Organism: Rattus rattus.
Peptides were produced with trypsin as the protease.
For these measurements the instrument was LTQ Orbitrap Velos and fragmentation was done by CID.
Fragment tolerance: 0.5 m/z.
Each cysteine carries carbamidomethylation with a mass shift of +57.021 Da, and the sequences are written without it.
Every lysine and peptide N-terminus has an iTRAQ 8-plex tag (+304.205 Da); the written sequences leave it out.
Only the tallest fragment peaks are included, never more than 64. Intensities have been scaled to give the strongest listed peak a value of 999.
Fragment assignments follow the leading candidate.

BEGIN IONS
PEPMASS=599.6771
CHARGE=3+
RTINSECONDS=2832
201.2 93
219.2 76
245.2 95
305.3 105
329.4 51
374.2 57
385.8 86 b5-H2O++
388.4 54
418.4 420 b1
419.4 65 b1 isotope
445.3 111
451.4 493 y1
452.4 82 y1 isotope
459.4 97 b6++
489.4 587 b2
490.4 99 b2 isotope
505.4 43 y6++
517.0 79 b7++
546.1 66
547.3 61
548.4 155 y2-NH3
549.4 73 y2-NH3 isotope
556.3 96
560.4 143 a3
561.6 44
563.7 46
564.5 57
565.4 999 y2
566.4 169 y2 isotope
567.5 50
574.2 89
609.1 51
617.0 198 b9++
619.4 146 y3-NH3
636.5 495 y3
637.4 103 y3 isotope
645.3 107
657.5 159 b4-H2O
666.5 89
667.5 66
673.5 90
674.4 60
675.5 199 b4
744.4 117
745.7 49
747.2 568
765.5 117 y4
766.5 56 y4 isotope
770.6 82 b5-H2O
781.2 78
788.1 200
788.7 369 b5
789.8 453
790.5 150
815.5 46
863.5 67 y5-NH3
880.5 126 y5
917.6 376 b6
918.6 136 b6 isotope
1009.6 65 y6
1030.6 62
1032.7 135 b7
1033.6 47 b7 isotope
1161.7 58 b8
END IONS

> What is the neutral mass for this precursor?
The expression (m/z − 1.00728) × 3 evaluates to 1796.009 Da.

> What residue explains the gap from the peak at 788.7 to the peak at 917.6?
Observed 128.9, residue mass 129.0, matched to glutamate (E).

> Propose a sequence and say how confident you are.
#1 IAVSIEDEANK (confidence 0.99)

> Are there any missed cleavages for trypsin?
Missed sites: 0.

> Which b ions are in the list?
b1, b2, b4, b5, b6, b7, b8 and b9.